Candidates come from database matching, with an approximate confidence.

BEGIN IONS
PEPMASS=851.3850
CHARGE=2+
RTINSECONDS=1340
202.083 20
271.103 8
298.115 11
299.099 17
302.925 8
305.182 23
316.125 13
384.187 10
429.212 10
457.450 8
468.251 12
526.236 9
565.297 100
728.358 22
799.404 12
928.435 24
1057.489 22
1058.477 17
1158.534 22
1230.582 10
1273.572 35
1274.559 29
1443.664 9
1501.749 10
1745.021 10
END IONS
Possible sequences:
1) SNGGLDTEEAYPYTGK	very strong
Modified residues: none; Formula: C73H108N18O29; Calculated monoisotopic mass: 1700.7530 Da; Precursor error: +1.5 ppm; Intensity explained: 77%; Measured neutral mass: 1700.755 Da; Residues the ladder does not order: S1-N2, T14-K16
Fragment assignments: y5 = 565.297, y11 = 1273.572, y8 = 928.435, y3 = 305.182, y6 = 728.358, y10 = 1158.534, y9 = 1057.489, b2 = 202.083, b4-NH3 = 299.099, b4 = 316.125, y7 = 799.404, y4 = 468.251, b4-H2O = 298.115, b5 = 429.212, b6-H2O = 526.236, y13 = 1443.664

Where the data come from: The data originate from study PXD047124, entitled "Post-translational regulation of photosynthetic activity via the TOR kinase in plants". Species of origin: Nicotiana benthamiana. Digestion protease: trypsin. Instrument = Q Exactive; fragmentation = HCD.